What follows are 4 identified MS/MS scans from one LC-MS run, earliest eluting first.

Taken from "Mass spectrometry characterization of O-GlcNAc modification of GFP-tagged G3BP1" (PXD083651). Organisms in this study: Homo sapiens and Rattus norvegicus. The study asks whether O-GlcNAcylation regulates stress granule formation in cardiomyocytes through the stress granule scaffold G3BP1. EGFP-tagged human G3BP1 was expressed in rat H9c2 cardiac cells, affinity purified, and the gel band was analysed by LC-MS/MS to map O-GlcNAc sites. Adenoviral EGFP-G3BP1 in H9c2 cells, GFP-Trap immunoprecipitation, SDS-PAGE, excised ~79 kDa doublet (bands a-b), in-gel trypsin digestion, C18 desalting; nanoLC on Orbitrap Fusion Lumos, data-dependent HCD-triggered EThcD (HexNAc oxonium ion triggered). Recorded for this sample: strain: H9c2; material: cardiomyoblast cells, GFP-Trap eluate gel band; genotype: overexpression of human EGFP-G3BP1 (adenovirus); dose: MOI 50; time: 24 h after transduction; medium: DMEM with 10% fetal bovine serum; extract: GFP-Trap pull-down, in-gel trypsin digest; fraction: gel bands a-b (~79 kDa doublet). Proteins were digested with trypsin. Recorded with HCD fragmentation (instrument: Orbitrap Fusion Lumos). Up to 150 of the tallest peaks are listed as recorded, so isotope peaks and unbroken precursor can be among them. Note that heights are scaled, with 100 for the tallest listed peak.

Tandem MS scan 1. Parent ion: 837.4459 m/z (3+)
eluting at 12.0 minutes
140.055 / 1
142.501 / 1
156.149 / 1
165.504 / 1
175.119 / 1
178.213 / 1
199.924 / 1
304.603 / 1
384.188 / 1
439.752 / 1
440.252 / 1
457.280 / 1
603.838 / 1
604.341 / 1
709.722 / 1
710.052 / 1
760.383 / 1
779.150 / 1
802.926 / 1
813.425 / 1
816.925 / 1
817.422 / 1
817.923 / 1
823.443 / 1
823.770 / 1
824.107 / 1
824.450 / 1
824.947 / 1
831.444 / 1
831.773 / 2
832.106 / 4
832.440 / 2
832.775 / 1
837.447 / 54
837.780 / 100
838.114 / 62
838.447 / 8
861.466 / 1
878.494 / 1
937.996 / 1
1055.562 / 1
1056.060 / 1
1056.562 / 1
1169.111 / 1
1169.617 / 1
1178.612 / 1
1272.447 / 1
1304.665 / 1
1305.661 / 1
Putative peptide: PASQPRPESKPESQIPPQRPQR
Confidence: fairly high
Theoretical neutral mass: 2509.3150 Da | Intensity explained: 97% | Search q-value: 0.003 | Source protein: Ras GTPase-activating protein-binding protein 1 (G3BP1, Q13283) | Location: 278-299 | Termini: one end was not made by the enzyme | Residues whose order the peaks leave open: P1-Q4, P5-E12, S13-Q14, P16-R19, P20-Q21
Fragment assignments:
175.12 y1 +R
878.49 y7
439.75 y7(2+)
603.84 y10(2+) +SQI
384.19 b4
1304.67 b12
760.38 b14(2+) +SQ
816.93 b15(2+) +I
1056.06 b19(2+)
861.47 y7-NH3
1055.56 y18-NH3(2+)
831.44 precursor-H2O(3+)
831.77 precursor-NH3(3+)
837.45 precursor(3+)
440.25 y7(2+)+i
604.34 y10(2+)+i
817.42 b15(2+)+i
817.92 b15(2+)+2i
832.11 precursor-NH3(3+)+i
832.44 precursor-NH3(3+)+2i
832.78 precursor-NH3(3+)+3i
837.78 precursor(3+)+i
838.11 precursor(3+)+2i
838.45 precursor(3+)+3i
1056.56 b19(2+)+i
1305.66 b12+i

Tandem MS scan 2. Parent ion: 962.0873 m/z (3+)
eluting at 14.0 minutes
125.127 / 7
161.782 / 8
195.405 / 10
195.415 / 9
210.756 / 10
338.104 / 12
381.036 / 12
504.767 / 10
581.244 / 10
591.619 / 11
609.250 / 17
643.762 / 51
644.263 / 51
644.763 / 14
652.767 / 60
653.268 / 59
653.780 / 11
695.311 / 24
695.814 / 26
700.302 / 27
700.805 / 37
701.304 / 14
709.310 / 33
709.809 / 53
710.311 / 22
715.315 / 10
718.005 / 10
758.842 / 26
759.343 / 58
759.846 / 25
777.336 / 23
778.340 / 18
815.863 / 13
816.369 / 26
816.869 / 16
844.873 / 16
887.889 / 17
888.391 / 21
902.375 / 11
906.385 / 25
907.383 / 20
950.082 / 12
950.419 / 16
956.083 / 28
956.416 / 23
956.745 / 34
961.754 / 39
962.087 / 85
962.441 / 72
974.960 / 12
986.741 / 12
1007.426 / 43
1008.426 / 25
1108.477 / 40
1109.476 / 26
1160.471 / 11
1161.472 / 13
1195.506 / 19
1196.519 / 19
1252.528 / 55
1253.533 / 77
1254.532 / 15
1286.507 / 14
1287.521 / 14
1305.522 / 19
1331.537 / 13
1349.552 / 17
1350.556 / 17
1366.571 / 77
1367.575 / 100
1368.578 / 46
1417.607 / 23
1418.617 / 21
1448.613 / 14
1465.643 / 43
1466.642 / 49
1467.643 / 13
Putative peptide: KREDDEEEEGSIVNGSTTEDEEQTR at M+2
Confidence: high
Theoretical neutral mass: 2881.2333 Da | Intensity explained: 73% | Residues whose order the peaks leave open: K1-E9, D20-R25
Fragment assignments:
777.34 y6
906.39 y7 +E
1007.43 y8 +T
1108.48 y9 +T
1195.51 y10 +S
1252.53 y11 +G
1366.57 y12 +N
1465.64 y13 +V
1160.47 b9
609.25 b10(2+) +G
652.77 b11(2+) +S
1417.61 b12 +I
709.31 b12(2+)
758.84 b13(2+) +V
815.86 b14(2+) +N
887.89 b16(2+) +GS
1349.55 y12-NH3
1448.61 y13-NH3
1286.51 b11-H2O
643.76 b11-H2O(2+)
700.30 b12-H2O(2+)
644.26 b11-H2O(2+)+i
644.76 b11-H2O(2+)+2i
653.27 b11(2+)+i
700.81 b12-H2O(2+)+i
701.30 b12-H2O(2+)+2i
709.81 b12(2+)+i
710.31 b12(2+)+2i
759.34 b13(2+)+i
759.85 b13(2+)+2i
778.34 y6+i
816.37 b14(2+)+i
816.87 b14(2+)+2i
888.39 b16(2+)+i
907.38 y7+i
1008.43 y8+i
1109.48 y9+i
1161.47 b9+i
1196.52 y10+i
1253.53 y11+i
1254.53 y11+2i
1287.52 b11-H2O+i
1350.56 y12-NH3+i
1367.58 y12+i
1368.58 y12+2i
1418.62 b12+i
1466.64 y13+i
1467.64 y13+2i

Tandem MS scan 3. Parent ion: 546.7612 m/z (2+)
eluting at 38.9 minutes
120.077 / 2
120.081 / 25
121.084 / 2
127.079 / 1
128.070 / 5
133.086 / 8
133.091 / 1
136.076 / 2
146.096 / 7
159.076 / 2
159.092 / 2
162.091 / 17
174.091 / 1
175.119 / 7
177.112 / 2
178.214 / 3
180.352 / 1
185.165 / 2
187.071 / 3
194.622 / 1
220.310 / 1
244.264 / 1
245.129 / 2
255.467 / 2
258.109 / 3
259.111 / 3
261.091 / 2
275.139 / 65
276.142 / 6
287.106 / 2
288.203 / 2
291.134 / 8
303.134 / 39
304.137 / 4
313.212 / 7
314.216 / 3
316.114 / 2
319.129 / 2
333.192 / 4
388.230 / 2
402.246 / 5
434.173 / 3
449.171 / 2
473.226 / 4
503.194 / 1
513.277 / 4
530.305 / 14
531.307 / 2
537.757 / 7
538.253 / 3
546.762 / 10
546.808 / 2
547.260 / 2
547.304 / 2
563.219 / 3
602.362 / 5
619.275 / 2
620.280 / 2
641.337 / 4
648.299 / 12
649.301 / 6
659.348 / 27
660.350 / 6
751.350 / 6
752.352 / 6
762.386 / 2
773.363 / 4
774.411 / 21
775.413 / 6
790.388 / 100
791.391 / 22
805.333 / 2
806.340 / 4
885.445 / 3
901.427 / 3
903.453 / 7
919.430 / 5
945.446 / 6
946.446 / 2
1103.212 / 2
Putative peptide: [+26.0157]-FEMEQNLR
Confidence: fairly high
Theoretical neutral mass: 1091.5070 Da | Intensity explained: 66% | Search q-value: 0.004 | Source protein: Keratin, type I cytoskeletal 9 (KRT9, P35527) | Location: 243-250 | Residues whose order the peaks leave open: none
Fragment assignments:
175.12 y1 +R
288.20 y2 +L
402.25 y3 +N
530.31 y4 +Q
659.35 y5 +E
790.39 y6 +M
919.43 y7 +E
174.09 b1 +[+26.0157]-F
303.13 b2 +E
434.17 b3 +M
563.22 b4 +E
513.28 y4-NH3
641.34 y5-H2O
773.36 y6-NH3
901.43 y7-H2O
146.10 a1
275.14 a2
537.76 precursor-H2O(2+)
546.76 precursor(2+)
258.11 internal EQ
261.09 internal EM
503.19 internal MEQN
120.08 imm. F
121.08 imm. F+i
276.14 a2+i
304.14 b2+i
531.31 y4+i
547.26 precursor(2+)+i
660.35 y5+i
791.39 y6+i

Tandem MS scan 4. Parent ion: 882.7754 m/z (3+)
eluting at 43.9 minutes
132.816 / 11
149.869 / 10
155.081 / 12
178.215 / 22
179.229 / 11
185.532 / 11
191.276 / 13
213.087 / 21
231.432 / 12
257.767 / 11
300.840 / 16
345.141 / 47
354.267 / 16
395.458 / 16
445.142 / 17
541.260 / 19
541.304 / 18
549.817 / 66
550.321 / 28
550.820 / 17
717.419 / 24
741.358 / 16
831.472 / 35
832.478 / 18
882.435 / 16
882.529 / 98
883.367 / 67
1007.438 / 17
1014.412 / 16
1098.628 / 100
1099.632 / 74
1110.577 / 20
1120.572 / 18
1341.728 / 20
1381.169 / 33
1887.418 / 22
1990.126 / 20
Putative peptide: TNEIEYQEPTVNEPGLNTTLQVR at M+1
Confidence: fairly high
Theoretical neutral mass: 2644.2980 Da | Intensity explained: 51% | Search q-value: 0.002 | Source protein: Calcium uptake protein 2, mitochondrial (Micu2, F1LMJ8) | Location: 241-263 | Residues whose order the peaks leave open: T1-E3, I4-E8, P9-V11, N12-E13, P14-L16, T18-R23
Fragment assignments:
717.42 y6
831.47 y7 +N
1098.63 y10 +PGL
549.82 y10(2+)
1341.73 y12 +NE
345.14 b3 +TNE
1007.44 b8
541.30 y10-NH3(2+)
882.44 precursor(3+)
155.08 internal PG
541.26 internal PTVNE
550.32 y10(2+)+i
550.82 y10(2+)+2i
832.48 y7+i
1099.63 y10+i